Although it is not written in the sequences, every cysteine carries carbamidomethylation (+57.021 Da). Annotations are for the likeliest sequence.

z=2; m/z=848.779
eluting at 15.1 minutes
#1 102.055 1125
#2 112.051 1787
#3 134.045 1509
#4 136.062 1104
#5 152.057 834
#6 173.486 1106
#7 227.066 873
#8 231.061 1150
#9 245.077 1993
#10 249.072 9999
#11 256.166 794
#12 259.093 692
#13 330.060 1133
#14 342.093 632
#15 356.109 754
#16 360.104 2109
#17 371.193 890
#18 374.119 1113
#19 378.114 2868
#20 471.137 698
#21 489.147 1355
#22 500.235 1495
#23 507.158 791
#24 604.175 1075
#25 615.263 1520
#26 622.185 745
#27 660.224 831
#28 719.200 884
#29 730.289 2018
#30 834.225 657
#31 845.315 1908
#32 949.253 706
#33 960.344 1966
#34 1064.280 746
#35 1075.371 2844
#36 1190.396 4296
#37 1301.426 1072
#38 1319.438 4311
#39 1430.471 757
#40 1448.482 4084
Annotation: {"y1+ +D": 134.045, "y2+ +D": 249.072, "y3+ +E": 378.114, "y4+ +E": 507.158, "y5+ +D": 622.185, "b3+ +LAA": 256.166, "b4+ +D": 371.193, "b5+ +E": 500.235, "b6+ +D": 615.263, "b7+ +D": 730.289, "b8+ +D": 845.315, "b9+ +D": 960.344, "b10+ +D": 1075.371, "b11+ +D": 1190.396, "b12+ +E": 1319.438, "b13+ +E": 1448.482, "y2-H2O+": 231.061, "y3-H2O+": 360.104, "y4-H2O+": 489.147, "y5-H2O+": 604.175, "y6-H2O+": 719.200, "y7-H2O+": 834.225, "y8-H2O+": 949.253, "y9-H2O+": 1064.280, "b12-H2O+": 1301.426, "b13-H2O+": 1430.471, "int. DE-H2O": 227.066, "int. DE": 245.077, "int. EE": 259.093, "int. DEE-H2O": 356.109, "int. DEE": 374.119, "immonium E": 102.055}
Hits:
#1 LAADEDDDDDDEEDD [almost certain]
Modifications: none; Formula: C63H89N15O40; Calculated mass: 1695.5391 Da; Protein: Nucleophosmin (NPM1, P06748); Residues: 158-172; Protein's organism: Homo sapiens; Precursor neutral mass: 1695.543 Da; Peptide ends: one end was not made by the enzyme

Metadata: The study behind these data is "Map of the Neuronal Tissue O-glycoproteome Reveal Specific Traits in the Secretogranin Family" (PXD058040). Sampled organism(s): Homo sapiens. Conditions of this sample: strain: SH-SY5Y; material: conditioned culture medium (secretome); genotype: wild type; medium: serum-free RPMI. Enzyme: trypsin. Which instrument and fragmentation? Orbitrap Fusion and HCD.